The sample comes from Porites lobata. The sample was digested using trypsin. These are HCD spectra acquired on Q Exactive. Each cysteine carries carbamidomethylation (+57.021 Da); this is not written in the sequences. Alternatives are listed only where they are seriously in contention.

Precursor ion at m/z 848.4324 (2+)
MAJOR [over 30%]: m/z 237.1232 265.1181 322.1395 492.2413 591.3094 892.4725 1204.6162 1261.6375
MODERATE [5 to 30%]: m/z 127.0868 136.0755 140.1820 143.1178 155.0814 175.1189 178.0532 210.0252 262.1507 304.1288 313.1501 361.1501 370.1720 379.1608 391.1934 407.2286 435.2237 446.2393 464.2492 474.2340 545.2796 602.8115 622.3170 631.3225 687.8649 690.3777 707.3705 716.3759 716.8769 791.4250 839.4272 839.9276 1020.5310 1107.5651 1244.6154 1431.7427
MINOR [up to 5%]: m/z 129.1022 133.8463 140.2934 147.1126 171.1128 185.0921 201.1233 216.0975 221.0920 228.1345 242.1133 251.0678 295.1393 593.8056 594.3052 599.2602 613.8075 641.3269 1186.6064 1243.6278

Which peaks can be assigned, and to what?
175.1189 y1 +R | 262.1507 y2 +S | 391.1934 y3 +E | 591.3094 y5 +VT | 690.3777 y6 +V | 791.4250 y7 +T | 892.4725 y8 +T | 1020.5310 y9 +Q | 1107.5651 y10 +S | 602.8115 y11 2+ +P | 1261.6375 y12 +G | 631.3225 y12 2+ | 687.8649 y13 2+ +I | 1431.7427 y14 +G | 716.3759 y14 2+ | 265.1181 b2 +TY | 322.1395 b3 +G | 435.2237 b4 +I | 492.2413 b5 +G | 1204.6162 b12 | 545.2796 y10-H2O 2+ | 593.8056 y11-H2O 2+ | 1243.6278 y12-H2O | 1244.6154 y12-NH3 | 622.3170 y12-H2O 2+ | 707.3705 y14-H2O 2+ | 304.1288 b3-H2O | 474.2340 b5-H2O | 1186.6064 b12-H2O | 237.1232 a2 | 407.2286 a4 | 464.2492 a5 | 839.4272 precursor-H2O 2+ | 127.0868 internal GP-CO | 143.1178 internal GI-CO | 155.0814 internal GP | 171.1128 internal GI | 185.0921 internal PS | 201.1233 internal TV | 216.0975 internal SQ | 221.0920 internal YG | 228.1345 internal GIG | 242.1133 internal GPS | 295.1393 internal PSQ-H2O | 313.1501 internal PSQ | 370.1720 internal GPSQ | 136.0755 imm Y | 594.3052 y11-H2O 2+ isotope | 716.8769 y14 2+ isotope | 839.9276 precursor-H2O 2+ isotope

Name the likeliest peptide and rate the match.
TYGIGPSQTTVVTESR
Est. probability: 99%

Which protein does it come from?
Copper transport protein (PLOB_00048003, A0ABN8N623), residues 90 to 105.

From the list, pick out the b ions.
b2, b3, b4, b5 and b12.

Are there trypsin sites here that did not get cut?
Missed cleavages: none.